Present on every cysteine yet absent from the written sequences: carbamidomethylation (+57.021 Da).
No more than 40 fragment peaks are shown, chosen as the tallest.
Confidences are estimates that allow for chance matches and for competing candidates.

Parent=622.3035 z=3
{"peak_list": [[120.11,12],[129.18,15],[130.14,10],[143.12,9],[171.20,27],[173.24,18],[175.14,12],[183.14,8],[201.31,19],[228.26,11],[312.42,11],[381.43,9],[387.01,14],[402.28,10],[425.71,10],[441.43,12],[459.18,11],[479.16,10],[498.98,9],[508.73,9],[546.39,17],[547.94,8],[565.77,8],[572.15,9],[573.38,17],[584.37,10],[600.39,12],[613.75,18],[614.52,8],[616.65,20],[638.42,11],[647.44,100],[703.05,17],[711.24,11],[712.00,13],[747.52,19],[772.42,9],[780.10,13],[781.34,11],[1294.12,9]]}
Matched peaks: 175.14 [y1 +R]; 312.42 [y2 +H]; 459.18 [y3 +F]; 546.39 [y4 +S]; 647.44 [y11++]; 712.00 [y12++ +E]; 747.52 [y13++ +A]; 565.77 [y16+++ +GGS]; 171.20 [b2 +LG]; 228.26 [b3 +G]; 572.15 [b7]; 479.16 [b11++]; 441.43 [y3-H2O]; 638.42 [y11-H2O++]; 703.05 [y12-H2O++]; 143.12 [a2 or b4++]; 498.98 [y8++ or y13+++]; 616.65 [precursor-H2O+++]; 120.11 [immonium F]
Best candidate: LGGGSAEPLSSQ(deam)SFSFHR, moderate, 70% or LGGGSAEPLSSQSFSFHR picked at isotope +1, very low, 10% or none of these, very low, 20%
Precursor neutral mass: 1863.889 Da

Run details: The sample was obtained from Mus musculus. The study profiles the retinal proteome of three inherited retinal degeneration mouse models (rd10, RhoP23H/WT and Rpe65 knockout) against age- and sex-matched wild-type mice to find shared disease pathways and drug targets in retinitis pigmentosa. Cohorts were raised at two institutions and measured in three facilities with data-dependent or data-independent acquisition. The runs here are P23H heterozygous retinas from one data-dependent acquisition cohort. Experimental condition: material: retina; genotype: RhoP23H/WT heterozygous; health: retinitis pigmentosa model (autosomal dominant). Protease: trypsin. Instrument and fragmentation method: Orbitrap Fusion Lumos, HCD. Fragments were measured at unit resolution, so match them within 0.5 m/z.